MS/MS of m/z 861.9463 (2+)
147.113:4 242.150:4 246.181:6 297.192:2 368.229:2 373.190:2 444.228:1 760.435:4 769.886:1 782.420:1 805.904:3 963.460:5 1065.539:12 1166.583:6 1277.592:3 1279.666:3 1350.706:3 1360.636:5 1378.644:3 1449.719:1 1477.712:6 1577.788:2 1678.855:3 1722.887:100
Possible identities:
  LAGMALTPADWQTVVK, carrying a sodium ion in place of a proton (+21.982 Da) at an undetermined site 0.90
Annotated peaks: y1 = 147.11, y2 = 246.18, y6 = 760.44, y9 = 1065.54, y10 = 1166.58, y11 = 1279.67, y12 = 1350.71, y14(2+) = 769.89, b3 = 242.15, b4 = 373.19, b5 = 444.23, b10 = 963.46, b12 = 1277.59, b13 = 1378.64, b14 = 1477.71, b13-H2O = 1360.64, a14 = 1449.72, parent = 1722.89

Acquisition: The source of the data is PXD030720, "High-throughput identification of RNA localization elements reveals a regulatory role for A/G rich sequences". Origin (species): Mus musculus. The sample: material: RNA pull-down eluate from differentiated neuronal cell lysate; extract: desthiobiotinylated RNA affinity purification. The digest was prepared with trypsin. Run on Q Exactive HF. Processing: isotope clusters collapsed and converted to charge 1; other peaks left as measured.